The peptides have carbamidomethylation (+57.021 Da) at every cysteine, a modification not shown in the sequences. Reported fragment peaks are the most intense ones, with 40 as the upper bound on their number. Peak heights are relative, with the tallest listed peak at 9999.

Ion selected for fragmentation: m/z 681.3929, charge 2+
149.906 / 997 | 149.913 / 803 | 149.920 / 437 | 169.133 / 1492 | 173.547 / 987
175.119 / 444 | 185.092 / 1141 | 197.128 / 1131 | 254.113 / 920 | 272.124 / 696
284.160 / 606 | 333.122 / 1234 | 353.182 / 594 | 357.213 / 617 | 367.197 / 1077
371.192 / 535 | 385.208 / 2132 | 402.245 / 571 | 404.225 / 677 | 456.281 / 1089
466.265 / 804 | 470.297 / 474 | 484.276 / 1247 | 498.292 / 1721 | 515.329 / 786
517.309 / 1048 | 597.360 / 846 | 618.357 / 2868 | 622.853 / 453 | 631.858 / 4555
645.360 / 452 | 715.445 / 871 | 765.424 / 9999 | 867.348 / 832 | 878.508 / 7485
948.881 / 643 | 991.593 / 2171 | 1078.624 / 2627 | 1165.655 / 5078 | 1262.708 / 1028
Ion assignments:
y1 175.119
y3 404.225
y4 517.309
y5 618.357
y6 765.424
y7 878.508
y8 991.593
y9 1078.624
y10 1165.655
y11 1262.708
y11^2 631.858
b2 197.128
b3 284.160
b4 371.192
b5 484.276
b6 597.360
y11-H2O^2 622.853
b4-H2O 353.182
b5-H2O 466.265
a2 169.133
a5 456.281
internal-PS 185.092
internal-PSS-H2O 254.113
internal-PSS 272.124
internal-PSSL 385.208
internal-PSSLI 498.292
internal-PSSLIF 645.360
Candidate sequences: {"VPSSLIFTIQTR": "firm"}
Chemical formula: C62H104N16O18
Matched intensity: 84%
Bonds covered: 10 of 11
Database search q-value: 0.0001
Protein match: 2'-5'-oligoadenylate synthase-like protein 1 (Oasl1, Q8VI94)
Organism: Mus musculus
Observed mass: 1360.771 Da
Residues whose order the peaks leave open: Q10-T11

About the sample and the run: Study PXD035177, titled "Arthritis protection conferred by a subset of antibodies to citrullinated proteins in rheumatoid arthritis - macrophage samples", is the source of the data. Species sampled: Mus musculus. Sample details: material: macrophage protein extract; treatment: LPS stimulation overnight; dose: 500 ng/ml LPS; extract: immunoprecipitation with biotinylated monoclonal antibody. Peptides were generated by digestion with trypsin. Data were collected with HCD fragmentation on Orbitrap Fusion Lumos.